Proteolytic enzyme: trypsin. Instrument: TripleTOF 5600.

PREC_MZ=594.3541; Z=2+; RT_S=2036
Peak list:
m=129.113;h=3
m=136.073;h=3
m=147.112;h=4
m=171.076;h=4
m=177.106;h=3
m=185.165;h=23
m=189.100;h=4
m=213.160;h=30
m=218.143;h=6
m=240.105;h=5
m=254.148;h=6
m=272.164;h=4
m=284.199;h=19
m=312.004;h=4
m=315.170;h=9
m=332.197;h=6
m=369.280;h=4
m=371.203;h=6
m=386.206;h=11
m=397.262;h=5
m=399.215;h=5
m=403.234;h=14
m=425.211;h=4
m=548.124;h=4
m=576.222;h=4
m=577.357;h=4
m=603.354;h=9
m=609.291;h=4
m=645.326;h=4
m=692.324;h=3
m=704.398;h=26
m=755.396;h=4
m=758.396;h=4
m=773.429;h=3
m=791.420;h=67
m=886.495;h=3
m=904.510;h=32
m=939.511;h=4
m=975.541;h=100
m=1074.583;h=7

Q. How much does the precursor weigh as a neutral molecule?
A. With 1.00728 as the proton mass, (m/z − 1.00728) × 2 = 1186.694 Da.

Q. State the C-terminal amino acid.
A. Lysine [K].

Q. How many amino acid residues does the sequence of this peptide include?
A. 12 residues in total.

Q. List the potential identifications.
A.
1. IVALSTSLANAK: 0.99

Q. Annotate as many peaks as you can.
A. y1 147.112 | a2 185.165 | b2 213.160 | int(ALS-H2O) 254.148 | int(ALS) 272.164 | b3 284.199 | y3-NH3 315.170 | y3 332.197 | y4-NH3 386.206 | y4 403.234 | y6 603.354 | y7 704.398 | y8-H2O 773.429 | y8 791.420 | y9-H2O 886.495 | y9 904.510 | y10 975.541

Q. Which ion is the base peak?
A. Identity of m/z 975.541: y10 - the last 10 residues (ALSTSLANAK), charge 1+.

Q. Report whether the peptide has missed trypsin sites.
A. Zero missed sites.